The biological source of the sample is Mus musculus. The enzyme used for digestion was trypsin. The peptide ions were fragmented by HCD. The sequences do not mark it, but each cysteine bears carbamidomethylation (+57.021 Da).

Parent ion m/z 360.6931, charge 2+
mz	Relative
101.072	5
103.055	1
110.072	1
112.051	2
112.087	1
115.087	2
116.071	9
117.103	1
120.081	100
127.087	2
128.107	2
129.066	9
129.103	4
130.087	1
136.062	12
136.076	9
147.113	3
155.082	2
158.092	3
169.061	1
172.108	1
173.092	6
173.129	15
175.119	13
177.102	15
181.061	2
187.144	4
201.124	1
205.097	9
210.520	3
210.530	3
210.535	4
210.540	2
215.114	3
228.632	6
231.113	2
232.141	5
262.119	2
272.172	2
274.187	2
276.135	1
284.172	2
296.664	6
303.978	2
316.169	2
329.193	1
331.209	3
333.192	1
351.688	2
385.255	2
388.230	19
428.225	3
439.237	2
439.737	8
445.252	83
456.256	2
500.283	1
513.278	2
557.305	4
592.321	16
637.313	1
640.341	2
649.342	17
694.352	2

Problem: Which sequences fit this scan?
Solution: AGFGGVGR
ID confidence: 99%
Also possible: none in contention

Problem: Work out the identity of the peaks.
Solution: F immonium 120.081, y5 445.252, y4 388.230, y7 649.342, y6 592.321, internal GF-28 177.102, y1 175.119, internal GF 205.097, b2 129.066, y6(2+) 296.664, y2 232.141, a2 101.072, y2-17 215.114, y1-17 158.092, y3 331.209, y5-17 428.225, internal GFG 262.119, precursor-18(2+) 351.688, b3 276.135, R-17 immonium 112.087

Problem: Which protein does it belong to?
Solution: Myelin expression factor 2 (Myef2, Q8C854), residues 384 to 391.